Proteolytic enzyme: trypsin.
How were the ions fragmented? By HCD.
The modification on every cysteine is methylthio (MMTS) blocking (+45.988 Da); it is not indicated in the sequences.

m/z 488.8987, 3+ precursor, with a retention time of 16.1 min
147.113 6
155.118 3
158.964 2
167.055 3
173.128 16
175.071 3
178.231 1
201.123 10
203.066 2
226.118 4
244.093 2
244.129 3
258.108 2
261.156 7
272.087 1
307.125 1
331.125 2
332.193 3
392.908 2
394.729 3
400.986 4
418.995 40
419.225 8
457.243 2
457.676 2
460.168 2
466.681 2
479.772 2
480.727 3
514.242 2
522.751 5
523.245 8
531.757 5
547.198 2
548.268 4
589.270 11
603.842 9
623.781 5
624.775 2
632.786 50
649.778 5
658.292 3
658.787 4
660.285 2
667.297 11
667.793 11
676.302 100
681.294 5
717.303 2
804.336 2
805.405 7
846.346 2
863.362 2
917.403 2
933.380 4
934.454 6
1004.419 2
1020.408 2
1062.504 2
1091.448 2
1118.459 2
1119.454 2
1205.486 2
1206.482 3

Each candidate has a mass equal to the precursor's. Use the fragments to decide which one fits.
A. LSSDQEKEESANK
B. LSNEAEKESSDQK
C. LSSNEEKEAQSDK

A (LSSDQEKEESANK). b and y ions with a match: 14 for A, 4 for B and 10 for C.

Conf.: 99%
What each peak is: 147.113 y1; 173.128 a2; 175.071 internal-SS; 201.123 b2; 203.066 internal-SD; 244.093 internal-DQ; 244.129 y2-NH3; 258.108 internal-QE; 261.156 y2; 331.125 internal-SDQ; 332.193 y3; 419.225 y4; 460.168 internal-SDQE; 522.751 y9-H2O++; 523.245 y9-NH3++; 531.757 y9++; 548.268 y5; 589.270 y10++; 623.781 y11-H2O++; 632.786 y11++; 660.285 b6; 667.297 y12-H2O++; 667.793 y12-NH3++; 676.302 y12++; 805.405 y7; 934.454 y8; 1062.504 y9